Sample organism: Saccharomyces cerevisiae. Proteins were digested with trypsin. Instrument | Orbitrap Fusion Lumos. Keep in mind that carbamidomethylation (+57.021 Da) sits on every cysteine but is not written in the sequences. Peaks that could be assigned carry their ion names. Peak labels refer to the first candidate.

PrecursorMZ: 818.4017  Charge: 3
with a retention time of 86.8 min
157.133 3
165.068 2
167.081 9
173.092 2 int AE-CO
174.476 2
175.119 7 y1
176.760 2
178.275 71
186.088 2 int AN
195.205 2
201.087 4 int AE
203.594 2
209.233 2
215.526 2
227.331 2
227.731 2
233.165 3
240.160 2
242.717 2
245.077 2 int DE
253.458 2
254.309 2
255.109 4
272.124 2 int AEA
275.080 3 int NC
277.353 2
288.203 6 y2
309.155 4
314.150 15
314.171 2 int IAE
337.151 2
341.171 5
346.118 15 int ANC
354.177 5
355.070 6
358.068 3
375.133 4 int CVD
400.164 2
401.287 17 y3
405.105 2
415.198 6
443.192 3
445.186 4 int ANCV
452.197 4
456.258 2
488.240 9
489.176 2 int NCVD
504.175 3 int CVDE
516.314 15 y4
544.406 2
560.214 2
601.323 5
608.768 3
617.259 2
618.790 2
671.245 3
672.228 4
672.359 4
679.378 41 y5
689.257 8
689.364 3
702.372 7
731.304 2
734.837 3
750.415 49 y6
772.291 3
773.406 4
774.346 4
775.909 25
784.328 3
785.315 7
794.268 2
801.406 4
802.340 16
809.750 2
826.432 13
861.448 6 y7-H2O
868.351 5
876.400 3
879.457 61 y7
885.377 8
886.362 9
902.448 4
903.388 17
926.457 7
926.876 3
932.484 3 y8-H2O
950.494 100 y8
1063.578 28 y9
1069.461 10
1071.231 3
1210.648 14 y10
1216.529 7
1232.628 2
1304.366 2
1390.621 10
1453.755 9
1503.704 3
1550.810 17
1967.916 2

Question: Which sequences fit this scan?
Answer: RANCVDEITPSFIAEAYDLLR 0.90

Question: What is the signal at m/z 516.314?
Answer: The ion y4 accounts for m/z 516.314: the last 4 residues (DLLR), charge 1+.

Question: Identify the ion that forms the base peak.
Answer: m/z 950.494 is y8: the last 8 residues (AEAYDLLR), charge 1+.